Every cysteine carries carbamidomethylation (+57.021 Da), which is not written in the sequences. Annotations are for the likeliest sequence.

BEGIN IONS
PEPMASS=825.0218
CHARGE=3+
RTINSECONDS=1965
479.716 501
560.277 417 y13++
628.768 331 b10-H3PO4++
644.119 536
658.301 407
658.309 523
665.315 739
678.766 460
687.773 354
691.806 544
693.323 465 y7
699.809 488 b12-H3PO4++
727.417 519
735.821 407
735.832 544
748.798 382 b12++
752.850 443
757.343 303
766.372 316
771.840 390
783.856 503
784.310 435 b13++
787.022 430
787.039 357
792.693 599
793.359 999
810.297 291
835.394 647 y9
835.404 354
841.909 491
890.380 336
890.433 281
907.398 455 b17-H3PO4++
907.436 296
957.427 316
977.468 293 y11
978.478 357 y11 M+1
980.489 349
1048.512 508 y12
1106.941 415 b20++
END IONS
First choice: [+42.0106]-S[+79.9663]DQKKEEEEEAAAAAAMATEGGK [fairly high, 90%]
Modified residues: acetylation on the N-terminus and phosphorylation on S1
Elemental formula: C96H158N27O45PS
Theoretical neutral mass: 2472.0363 Da
Share of listed intensity explained: 29%
Bonds covered: 7 of 22
Protein's organism: Homo sapiens

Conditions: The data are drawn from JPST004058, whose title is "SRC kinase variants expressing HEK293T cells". This sample is of Homo sapiens origin. Sample details: strain: HEK293T; material: cell lysate; extract: TiO2 phosphopeptide enrichment. Digest: trypsin.